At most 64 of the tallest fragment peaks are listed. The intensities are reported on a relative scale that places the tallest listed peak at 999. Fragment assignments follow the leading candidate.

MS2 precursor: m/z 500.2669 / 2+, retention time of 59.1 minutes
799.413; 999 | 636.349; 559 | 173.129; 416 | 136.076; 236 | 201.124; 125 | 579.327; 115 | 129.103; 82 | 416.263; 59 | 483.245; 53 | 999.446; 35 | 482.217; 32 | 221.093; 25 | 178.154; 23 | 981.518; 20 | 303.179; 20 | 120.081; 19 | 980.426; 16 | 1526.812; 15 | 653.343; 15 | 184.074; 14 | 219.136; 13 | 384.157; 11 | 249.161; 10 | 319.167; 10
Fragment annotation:
- 303.179: y3 +RGA
- 416.263: y4 +L
- 579.327: y5 +Y
- 636.349: y6 +G
- 799.413: y7 +Y
- 201.124: b2 +SL
- 173.129: a2
- 221.093: internal YG
- 384.157: internal YGY
- 136.076: imm Y
Peptide matches:
#1 SLYGYLRGA	high, 99%
PTMs: none
Chemical formula: C46H70N12O13
Intensity explained: 88%
Bond coverage: 5 of 8
Protein match: Ribosome biogenesis protein BMS1 homolog (BMS1, Q14692)
Position in protein: 281-289

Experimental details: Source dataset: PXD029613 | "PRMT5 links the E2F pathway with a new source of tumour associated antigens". Organism(s): Homo sapiens. Immunopeptidomics of HLA class I peptides from HCT116 colon cancer cells treated with the PRMT5 inhibitor T1-44 or DMSO vehicle. The aim is to find retained-intron-derived peptides presented on MHC class I after PRMT5 inhibition. Experimental condition: strain: HCT116; material: colon cancer cells. The peptides went into the measurement without being digested by a protease. Data acquired on Orbitrap Fusion Lumos.